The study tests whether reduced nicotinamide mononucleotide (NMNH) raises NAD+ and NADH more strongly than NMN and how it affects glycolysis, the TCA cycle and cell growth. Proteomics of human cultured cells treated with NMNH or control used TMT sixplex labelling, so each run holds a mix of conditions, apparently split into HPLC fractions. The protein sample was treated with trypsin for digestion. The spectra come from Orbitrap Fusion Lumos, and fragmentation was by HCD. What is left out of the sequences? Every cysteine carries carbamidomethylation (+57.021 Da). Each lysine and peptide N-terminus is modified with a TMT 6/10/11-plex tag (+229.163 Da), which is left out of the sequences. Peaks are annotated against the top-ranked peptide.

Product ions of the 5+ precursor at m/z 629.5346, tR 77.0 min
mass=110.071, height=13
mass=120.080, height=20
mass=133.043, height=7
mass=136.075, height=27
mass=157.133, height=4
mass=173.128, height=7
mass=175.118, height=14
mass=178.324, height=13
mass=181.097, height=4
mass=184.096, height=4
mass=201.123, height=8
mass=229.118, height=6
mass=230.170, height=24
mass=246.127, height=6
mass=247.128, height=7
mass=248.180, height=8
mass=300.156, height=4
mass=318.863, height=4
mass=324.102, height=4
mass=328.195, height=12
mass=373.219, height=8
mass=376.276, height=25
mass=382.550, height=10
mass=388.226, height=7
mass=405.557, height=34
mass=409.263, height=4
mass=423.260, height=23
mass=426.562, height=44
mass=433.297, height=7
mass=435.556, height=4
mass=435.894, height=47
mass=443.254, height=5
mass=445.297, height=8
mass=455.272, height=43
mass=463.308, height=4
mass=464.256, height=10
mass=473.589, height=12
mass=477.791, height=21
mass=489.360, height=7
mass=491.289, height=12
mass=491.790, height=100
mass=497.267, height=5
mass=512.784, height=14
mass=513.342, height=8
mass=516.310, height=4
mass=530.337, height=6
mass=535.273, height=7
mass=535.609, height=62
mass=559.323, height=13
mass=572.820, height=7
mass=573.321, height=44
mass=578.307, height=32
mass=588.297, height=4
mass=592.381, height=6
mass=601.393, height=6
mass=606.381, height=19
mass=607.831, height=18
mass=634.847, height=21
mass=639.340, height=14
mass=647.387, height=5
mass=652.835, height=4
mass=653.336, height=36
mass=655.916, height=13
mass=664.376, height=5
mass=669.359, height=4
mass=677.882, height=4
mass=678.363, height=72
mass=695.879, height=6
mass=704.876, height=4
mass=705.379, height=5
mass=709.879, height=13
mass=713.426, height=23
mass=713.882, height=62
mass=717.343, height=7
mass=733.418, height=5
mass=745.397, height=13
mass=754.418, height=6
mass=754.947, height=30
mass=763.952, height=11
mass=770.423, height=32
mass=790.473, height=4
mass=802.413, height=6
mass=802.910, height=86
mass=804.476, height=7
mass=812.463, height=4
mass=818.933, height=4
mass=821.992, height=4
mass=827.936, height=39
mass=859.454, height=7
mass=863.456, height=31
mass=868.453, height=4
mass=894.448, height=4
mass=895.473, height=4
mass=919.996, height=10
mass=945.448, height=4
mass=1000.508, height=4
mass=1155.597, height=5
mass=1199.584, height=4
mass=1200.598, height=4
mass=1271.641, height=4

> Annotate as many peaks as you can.
b4^2: 491.790
b9^2: 802.910
y9^2: 678.363
b9^3: 535.609
y10^2: 713.882
b6^3: 435.894
b5^2: 573.321
y5^2: 455.272
y12^2: 827.936
b6^2: 653.336
y11^2: 770.423
y7^2: 578.307
y13^2: 863.456
Imm-Y: 136.075
tag ion: 230.170
b3^2: 423.260
y8^2: 634.847
Imm-F: 120.080
int. KTF: 606.381
y6^2: 512.784
y1: 175.118
b7^2: 709.879
Imm-H: 110.071
b8^2: 745.397
b4^3: 328.195
b7^3: 473.589
y14^2: 919.996
b5^3: 382.550
int. SL: 201.123
b10^2: 859.454
Imm-C(cam): 133.043
int. SL-CO: 173.128
int. DL: 229.118
int. MDKT: 705.379
y7: 1155.597
b8^3: 497.267
y12-H2O^2: 818.933
int. YC: 324.102
int. LAD: 300.156
y9-H2O^2: 669.359
y10-H2O^2: 704.876

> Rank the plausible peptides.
{"EKEHYCLADLASLMDKTFER": "99%"}

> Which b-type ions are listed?
b3, b4, b5, b6, b7, b8, b9 and b10.

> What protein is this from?
Small ribosomal subunit protein mS27 (MRPS27, Q92552), residues 44 to 63.

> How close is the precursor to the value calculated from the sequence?
The error is -1.1 ppm, given a calculated m/z of 629.5353.